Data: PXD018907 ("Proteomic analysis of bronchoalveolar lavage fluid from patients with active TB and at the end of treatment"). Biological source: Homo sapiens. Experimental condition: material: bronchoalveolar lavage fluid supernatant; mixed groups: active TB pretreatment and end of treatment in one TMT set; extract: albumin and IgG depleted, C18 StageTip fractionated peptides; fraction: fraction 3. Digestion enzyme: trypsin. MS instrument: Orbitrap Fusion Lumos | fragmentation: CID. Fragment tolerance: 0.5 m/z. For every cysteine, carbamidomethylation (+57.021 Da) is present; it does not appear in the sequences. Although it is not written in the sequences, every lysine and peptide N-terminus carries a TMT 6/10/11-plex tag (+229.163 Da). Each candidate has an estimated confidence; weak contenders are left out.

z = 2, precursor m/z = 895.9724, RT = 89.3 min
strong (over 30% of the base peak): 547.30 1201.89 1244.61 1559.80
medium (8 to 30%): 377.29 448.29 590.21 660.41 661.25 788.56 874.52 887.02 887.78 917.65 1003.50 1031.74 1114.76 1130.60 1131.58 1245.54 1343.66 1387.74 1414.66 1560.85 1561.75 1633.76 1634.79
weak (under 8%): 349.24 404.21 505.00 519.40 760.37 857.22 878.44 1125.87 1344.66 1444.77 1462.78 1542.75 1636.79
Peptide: FAVLQENVAWGN[Deamidated]GR (secure)
Modifications: deamidation on N12
Formula: C78[13C]4H124N21[15N]O23
Calculated mass: 1789.9314 Da
Precursor error: -0.7 ppm
Matched intensity: 78%
Backbone bonds with an ion: 12 of 13
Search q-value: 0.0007
From protein: IgGFc-binding protein (FCGBP, Q9Y6R7)
Precursor neutral mass: 1789.930 Da
Assigned peaks: 349.24 a1; 377.29 b1; 404.21 y4; 448.29 b2; 519.40 a3; 547.30 b3; 590.21 y5; 660.41 b4; 760.37 y7; 788.56 b5; 874.52 y8; 887.02 precursor-H2O++; 917.65 b6; 1003.50 y9; 1031.74 b7; 1130.60 b8; 1131.58 y10; 1244.61 y11; 1245.54 y11 isotope; 1343.66 y12; 1344.66 y12 isotope; 1387.74 b10; 1414.66 y13; 1444.77 b11; 1542.75 b12-NH3; 1559.80 b12; 1560.85 b12 isotope